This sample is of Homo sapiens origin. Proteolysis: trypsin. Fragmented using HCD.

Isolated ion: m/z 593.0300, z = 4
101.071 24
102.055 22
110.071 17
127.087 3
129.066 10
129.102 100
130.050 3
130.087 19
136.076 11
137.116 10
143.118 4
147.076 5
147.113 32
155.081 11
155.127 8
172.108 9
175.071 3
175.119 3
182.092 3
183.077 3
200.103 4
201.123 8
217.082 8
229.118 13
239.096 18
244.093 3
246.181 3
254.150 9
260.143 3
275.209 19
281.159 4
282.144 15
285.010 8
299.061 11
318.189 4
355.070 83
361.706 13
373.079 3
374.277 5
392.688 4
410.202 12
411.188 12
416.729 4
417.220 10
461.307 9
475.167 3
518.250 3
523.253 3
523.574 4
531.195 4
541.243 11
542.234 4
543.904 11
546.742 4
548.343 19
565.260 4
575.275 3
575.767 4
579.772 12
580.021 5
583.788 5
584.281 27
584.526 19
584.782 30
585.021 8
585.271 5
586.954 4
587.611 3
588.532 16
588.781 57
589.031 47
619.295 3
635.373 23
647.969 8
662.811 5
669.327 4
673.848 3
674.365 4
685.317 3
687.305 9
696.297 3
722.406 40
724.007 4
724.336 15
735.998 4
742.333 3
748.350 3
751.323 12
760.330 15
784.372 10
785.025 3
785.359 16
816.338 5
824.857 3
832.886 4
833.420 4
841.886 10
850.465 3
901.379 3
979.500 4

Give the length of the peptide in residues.
Residues: 21.

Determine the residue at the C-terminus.
Lysine, K.

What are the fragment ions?
* 147.11 = y1 +K
* 275.21 = y2 +K
* 374.28 = y3 +V
* 461.31 = y4 +S
* 548.34 = y5 +S
* 635.37 = y6 +S
* 318.19 = y6^2+
* 722.41 = y7 +S
* 361.71 = y7^2+
* 850.47 = y8 +Q
* 979.50 = y9 +E
* 619.30 = y11^2+ +EE
* 662.81 = y12^2+ +S
* 784.37 = y14^2+ +DK
* 841.89 = y15^2+ +N(+0.98)
* 647.97 = y17^3+ +MK
* 724.01 = y19^3+ +VE
* 200.10 = b2 +QA
* 523.25 = b9^2+
* 760.33 = b13^2+
* 129.10 = y1-H2O
* 130.09 = y1-NH3
* 416.73 = y8-H2O^2+
* 417.22 = y8-NH3^2+
* 832.89 = y15-H2O^2+
* 182.09 = b2-H2O
* 183.08 = b2-NH3
* 281.16 = b3-H2O
* 282.14 = b3-NH3
* 410.20 = b4-H2O
* 411.19 = b4-NH3
* 541.24 = b5-H2O
* 542.23 = b5-NH3
* 669.33 = b6-H2O
* 785.36 = b7-NH3
* 392.69 = b7-H2O^2+
* 687.31 = b12-NH3^2+
* 751.32 = b13-H2O^2+
* 101.07 = a1
* 172.11 = a2
* 588.53 = parent-H2O^4+
* 588.78 = parent-NH3^4+
* 147.08 = int SS-CO
* 175.07 = int SS
* 201.12 = int VE-CO
* 217.08 = int SE
* 229.12 = int VE
* 260.14 = int MK
* 475.17 = int SEEE
* 102.06 = imm. E
* 589.03 = parent-NH3^4+ M+1

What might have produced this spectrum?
{"QAVEMKN(+0.98)DKSEEEQSSSSVKK": "90%"}

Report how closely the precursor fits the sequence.
The mass error is -6.5 ppm, as the calculated m/z is 593.0339.